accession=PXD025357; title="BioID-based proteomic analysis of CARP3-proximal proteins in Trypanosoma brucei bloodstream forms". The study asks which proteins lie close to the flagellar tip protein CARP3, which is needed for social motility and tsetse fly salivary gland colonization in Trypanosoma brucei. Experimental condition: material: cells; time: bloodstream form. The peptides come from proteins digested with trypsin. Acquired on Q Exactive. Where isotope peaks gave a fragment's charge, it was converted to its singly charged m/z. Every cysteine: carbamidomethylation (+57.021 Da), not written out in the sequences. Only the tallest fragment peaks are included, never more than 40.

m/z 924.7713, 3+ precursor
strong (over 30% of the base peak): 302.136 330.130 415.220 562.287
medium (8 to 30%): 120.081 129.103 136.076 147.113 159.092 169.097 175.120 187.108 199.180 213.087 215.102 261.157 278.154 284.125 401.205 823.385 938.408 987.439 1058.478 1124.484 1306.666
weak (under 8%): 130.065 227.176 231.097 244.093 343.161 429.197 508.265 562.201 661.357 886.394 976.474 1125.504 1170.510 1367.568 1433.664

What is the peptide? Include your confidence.
VDDVLDNIHSVVVDQWDWEMVMK (0.99)

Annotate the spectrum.
147.113 is y1, 278.154 is y2, 508.265 is y4, 823.385 is y6, 938.408 is y7, 1124.484 is y8, 1367.568 is y10, 215.102 is b2, 330.130 is b3, 429.197 is b4, 1306.666 is b12, 129.103 is y1-H2O, 187.108 is a2, 302.136 is a3, 401.205 is a4, 244.093 is int(DQ), 343.161 is int(LDN), 159.092 is immonium W

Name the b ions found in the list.
b2, b3, b4 and b12.

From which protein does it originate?
Asparagine synthetase a, putative (Tb07.27M11.260, Q57WT9), residues 105 to 127.